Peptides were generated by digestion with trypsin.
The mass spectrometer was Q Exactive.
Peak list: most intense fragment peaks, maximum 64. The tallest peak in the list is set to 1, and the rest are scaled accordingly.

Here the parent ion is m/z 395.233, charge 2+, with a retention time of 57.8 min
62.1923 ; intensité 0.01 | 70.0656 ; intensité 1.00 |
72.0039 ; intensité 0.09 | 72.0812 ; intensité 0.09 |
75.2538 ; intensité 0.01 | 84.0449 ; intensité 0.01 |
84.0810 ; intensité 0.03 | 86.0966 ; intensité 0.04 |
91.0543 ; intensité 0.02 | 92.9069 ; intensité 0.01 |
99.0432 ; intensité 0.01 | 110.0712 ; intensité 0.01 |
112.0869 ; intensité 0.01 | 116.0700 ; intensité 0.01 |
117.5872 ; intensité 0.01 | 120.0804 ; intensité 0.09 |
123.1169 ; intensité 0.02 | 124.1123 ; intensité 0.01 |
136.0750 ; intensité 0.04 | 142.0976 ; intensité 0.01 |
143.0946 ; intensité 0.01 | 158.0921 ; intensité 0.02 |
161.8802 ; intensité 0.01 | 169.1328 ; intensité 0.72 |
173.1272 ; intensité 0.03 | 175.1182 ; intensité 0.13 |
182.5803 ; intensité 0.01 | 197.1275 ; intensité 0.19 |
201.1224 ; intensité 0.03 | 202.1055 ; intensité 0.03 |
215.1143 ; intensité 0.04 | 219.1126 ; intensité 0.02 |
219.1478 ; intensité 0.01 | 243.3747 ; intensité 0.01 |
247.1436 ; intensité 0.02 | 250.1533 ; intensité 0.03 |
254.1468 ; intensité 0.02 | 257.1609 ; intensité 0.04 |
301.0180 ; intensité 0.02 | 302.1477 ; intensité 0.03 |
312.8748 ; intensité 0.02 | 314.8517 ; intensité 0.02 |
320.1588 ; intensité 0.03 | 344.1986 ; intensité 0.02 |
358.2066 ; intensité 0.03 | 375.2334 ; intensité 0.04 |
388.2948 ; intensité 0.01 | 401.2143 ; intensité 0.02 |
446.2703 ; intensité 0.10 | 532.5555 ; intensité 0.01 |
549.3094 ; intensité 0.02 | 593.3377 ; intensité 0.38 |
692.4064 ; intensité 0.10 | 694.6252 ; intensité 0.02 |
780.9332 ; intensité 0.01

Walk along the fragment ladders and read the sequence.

Precursor record: m/z 395.233 | charge 2+ | neutral mass 788.451 Da.

Take water plus a proton (19.018) as the start and read the y series from the C-terminus:
y1 175.1182: +156.1004 = R
y3 375.2334: +200.1152 = a mass that would fit L/I + S, or T + V
y4 446.2703: +71.0369 = A
y5 593.3377: +147.0674 = F
y6 692.4064: +99.0687 = V
Last y -> MH+ (whole peptide): 97.05 = P

Reading the b ions from the N-terminus, with a proton (1.007) as the start:
b2 197.1275: +196.1202 = a mass that would fit P + V
b3 344.1986: +147.0711 = F

Reading, N- to C-terminus: PVFA<200.1152>R (unresolved stretches are given as masses).

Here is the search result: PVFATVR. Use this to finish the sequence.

The gap of 200.1152 is TV, calculated 200.116.
Calculated mass 788.454 Da; observed 788.451 Da.

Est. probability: 98%
Annotation: {"y(1)": 175.1182, "y(3)": 375.2334, "y(4)": 446.2703, "y(5)": 593.3377, "y(6)": 692.4064, "b(2)": 197.1275, "b(3)": 344.1986, "y(1)-17": 158.0921, "y(2)-17": 257.1609, "y(3)-17": 358.2066, "a(2)": 169.1328, "internal TV-28": 173.1272, "internal TV": 201.1224, "internal FA": 219.1126, "internal VF-28": 219.1478, "internal VF": 247.1436, "internal FAT-18": 302.1477, "internal FAT": 320.1588, "immonium P": 70.0656, "immonium V": 72.0812, "immonium R-17": 112.0869, "immonium F": 120.0804}